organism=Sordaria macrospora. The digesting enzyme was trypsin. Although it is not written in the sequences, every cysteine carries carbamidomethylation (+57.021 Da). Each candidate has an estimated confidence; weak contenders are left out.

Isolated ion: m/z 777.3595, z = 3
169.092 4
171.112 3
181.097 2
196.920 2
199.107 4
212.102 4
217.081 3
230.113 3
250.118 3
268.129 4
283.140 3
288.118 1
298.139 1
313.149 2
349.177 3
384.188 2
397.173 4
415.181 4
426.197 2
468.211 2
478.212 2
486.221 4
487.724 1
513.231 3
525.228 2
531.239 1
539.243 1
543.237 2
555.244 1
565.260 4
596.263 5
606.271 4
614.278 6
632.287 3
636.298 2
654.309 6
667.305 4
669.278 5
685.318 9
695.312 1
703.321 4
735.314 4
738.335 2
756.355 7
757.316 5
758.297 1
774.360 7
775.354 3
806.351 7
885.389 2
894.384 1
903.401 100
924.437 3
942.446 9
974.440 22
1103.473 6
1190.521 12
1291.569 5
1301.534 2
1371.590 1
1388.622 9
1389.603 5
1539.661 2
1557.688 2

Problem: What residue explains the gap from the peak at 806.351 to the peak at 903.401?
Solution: Spacing 97.050 -> proline (P), residue mass 97.053.

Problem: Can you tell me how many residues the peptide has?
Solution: It has 24 residues.

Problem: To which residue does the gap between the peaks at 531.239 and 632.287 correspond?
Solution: A gap of 101.048 fits threonine (T), residue mass 101.048.

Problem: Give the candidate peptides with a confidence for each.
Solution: AASATETAAPAPTSEAPAEQESDK
Confidence in the match: 0.99
Other candidates: none in contention

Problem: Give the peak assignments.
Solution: 903.401 y8, 974.440 y9, 1190.521 y11, 685.318 b8-H2O, 942.446 b11, 1388.622 y13, 756.355 b9-H2O, 806.351 y7, 774.360 b9, 614.278 b7-H2O, 1103.473 y10, 1291.569 y12, 486.221 int PTSEA, 199.107 int PT, 735.314 y6, 606.271 y5, 415.181 int PTSE, 703.321 b8, 212.102 b3-H2O, 283.140 b4-H2O, 171.112 int PT-CO, 230.113 b3, 924.437 b11-H2O, 632.287 b7, 217.081 int SE, 513.231 b6-H2O, 885.389 y8-H2O, 478.212 y4, 181.097 int PT-H2O, 543.237 y10-H2O²⁺, 426.197 int PAEQ, 1539.661 y15-NH3, 384.188 b5-H2O, 531.239 b6, 1371.590 y13-NH3, 298.139 int EAP, 288.118 int SEA, 487.724 y9²⁺

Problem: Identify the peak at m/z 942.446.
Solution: The peak at m/z 942.446 is the ion b11, which here means the first 11 residues (AASATETAAPA), charge 1+.

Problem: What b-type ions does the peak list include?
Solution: b3, b6, b7, b8, b9 and b11.

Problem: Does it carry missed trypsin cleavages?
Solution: Missed sites: 0.

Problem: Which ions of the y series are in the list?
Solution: y4, y5, y6, y7, y8, y9, y10, y11, y12 and y13.